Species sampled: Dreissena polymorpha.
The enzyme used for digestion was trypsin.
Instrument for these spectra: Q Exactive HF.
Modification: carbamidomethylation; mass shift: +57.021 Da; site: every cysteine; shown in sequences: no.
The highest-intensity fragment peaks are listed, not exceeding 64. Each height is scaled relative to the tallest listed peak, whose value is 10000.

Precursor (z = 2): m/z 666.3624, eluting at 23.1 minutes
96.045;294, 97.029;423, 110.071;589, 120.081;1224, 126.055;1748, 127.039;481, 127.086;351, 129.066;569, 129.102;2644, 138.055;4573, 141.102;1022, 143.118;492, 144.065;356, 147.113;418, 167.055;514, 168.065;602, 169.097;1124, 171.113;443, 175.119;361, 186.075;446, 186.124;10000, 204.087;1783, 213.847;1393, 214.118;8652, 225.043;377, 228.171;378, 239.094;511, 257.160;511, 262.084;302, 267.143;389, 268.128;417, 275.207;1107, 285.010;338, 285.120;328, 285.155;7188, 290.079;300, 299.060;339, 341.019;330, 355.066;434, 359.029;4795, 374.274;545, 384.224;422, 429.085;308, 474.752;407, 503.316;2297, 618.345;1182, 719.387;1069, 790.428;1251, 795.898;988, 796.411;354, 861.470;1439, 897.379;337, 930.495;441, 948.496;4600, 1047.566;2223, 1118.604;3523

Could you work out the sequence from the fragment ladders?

Charge 2+ and m/z 666.3624 put the neutral mass of the precursor at 1330.710 Da.

Starting from water plus a proton (19.018), the y series reads from the C-terminus:
y1 147.113: +128.095 = K
y2 275.207: +128.094 = K
y3 374.274: +99.067 = V
y4 503.316: +129.042 = E
y5 618.345: +115.029 = tentatively D
y6 719.387: +101.042 = T
y7 790.428: +71.041 = A
y8 861.470: +71.042 = A
y9 948.496: +87.026 = S
y10 1047.566: +99.070 = V
y11 1118.604: +71.038 = A
How far from the last y ion to MH+? 213.11 = possibly G + R, or N + V (order not shown)

With a proton (1.007) as the starting point, the b ladder from the N-terminus reads:
b2 214.118: +213.111 = possibly G + R, or N + V (order not shown)
b3 285.155: +71.037 = A
b4 384.224: +99.069 = V

Sequence with mass gaps: [213.111 Da]AVSAAT[115.029 Da]EVKK.

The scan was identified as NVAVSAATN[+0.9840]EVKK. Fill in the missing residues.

213.111: NV, 213.111 by calculation
115.029: N[+0.9840], 115.027 by calculation
Total: 1330.709 Da calculated, 1330.710 Da from the precursor.

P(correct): 99%
Fragment ions: y1-H2O at 129.102, int. VA-CO at 143.118, y1 at 147.113, int. VA at 171.113, a2 at 186.124, b2 at 214.118, int. VK at 228.171, a3 at 257.160, b3-H2O at 267.143, b3-NH3 at 268.128, y2 at 275.207, b3 at 285.155, y3 at 374.274, b4 at 384.224, y9^2 at 474.752, y4 at 503.316, y5 at 618.345, y6 at 719.387, y7 at 790.428, y8 at 861.470, y9-H2O at 930.495, y9 at 948.496, y10 at 1047.566, y11 at 1118.604